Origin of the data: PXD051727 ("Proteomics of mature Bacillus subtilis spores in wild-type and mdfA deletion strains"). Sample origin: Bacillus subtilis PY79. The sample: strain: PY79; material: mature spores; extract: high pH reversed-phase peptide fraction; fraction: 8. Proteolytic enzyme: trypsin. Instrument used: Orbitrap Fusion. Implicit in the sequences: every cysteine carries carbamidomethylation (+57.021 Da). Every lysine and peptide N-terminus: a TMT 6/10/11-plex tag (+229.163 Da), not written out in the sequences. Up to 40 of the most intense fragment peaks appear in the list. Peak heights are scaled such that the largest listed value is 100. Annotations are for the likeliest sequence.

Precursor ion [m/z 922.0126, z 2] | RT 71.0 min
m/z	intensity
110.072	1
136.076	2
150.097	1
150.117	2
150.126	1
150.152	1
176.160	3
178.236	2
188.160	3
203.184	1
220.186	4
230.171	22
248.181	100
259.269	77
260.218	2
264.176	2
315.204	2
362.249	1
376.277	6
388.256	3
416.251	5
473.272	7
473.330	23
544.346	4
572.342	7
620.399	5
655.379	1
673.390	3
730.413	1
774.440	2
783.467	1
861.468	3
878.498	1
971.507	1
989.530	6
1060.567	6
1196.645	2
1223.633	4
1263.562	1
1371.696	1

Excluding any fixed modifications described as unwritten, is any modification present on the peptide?
No, none to report.

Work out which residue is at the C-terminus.
K (lysine).

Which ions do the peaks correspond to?
376.28 = y1 +K, 473.33 = y2 +P, 620.40 = y3 +F, 783.47 = y4 +Y, 416.25 = b1 +W, 473.27 = b2 +G, 572.34 = b3 +V, 673.39 = b4 +T, 774.44 = b5 +T, 861.47 = b6 +S, 989.53 = b7 +Q, 1060.57 = b8 +A, 1223.63 = b9 +Y, 655.38 = b4-H2O, 388.26 = a1, 544.35 = a3, 136.08 = immonium Y, 230.17 = intact tag

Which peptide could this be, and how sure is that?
{"WGVTTSQAYFPK": "high, 99%"}

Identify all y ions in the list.
y1, y2, y3 and y4.